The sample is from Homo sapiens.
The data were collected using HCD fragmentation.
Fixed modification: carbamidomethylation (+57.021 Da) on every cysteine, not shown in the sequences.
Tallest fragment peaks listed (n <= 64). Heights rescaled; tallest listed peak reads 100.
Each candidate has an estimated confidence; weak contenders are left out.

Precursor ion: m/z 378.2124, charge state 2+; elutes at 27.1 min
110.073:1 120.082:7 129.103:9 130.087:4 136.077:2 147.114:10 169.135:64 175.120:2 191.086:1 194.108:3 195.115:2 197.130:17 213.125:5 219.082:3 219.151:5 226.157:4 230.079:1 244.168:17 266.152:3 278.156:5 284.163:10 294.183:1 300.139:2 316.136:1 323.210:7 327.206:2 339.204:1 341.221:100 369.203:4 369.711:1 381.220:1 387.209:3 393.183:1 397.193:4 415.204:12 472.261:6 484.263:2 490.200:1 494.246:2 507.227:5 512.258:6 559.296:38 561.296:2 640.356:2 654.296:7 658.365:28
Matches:
1) PVSMPPK (99%)
PTMs: none | Chemical formula: C34H58N8O9S | Calculated mass: 754.4047 Da | Share of listed intensity explained: 87% | From protein: Proto-oncogene vav (VAV1, P15498) | Taxon: Homo sapiens | Neutral mass: 754.410 Da
Peak labels: 147.114 = y1; 244.168 = y2; 341.221 = y3; 472.261 = y4; 559.296 = y5; 658.365 = y6; 197.130 = b2; 284.163 = b3; 415.204 = b4; 512.258 = b5; 129.103 = y1-H2O; 130.087 = y1-NH3; 226.157 = y2-H2O; 323.210 = y3-H2O; 640.356 = y6-H2O; 266.152 = b3-H2O; 397.193 = b4-H2O; 494.246 = b5-H2O; 169.135 = a2; 387.209 = a4; 484.263 = a5; 369.203 = p-H2O(2+); 191.086 = int(SM-CO); 195.115 = int(PP); 219.082 = int(SM); 316.136 = int(SMP)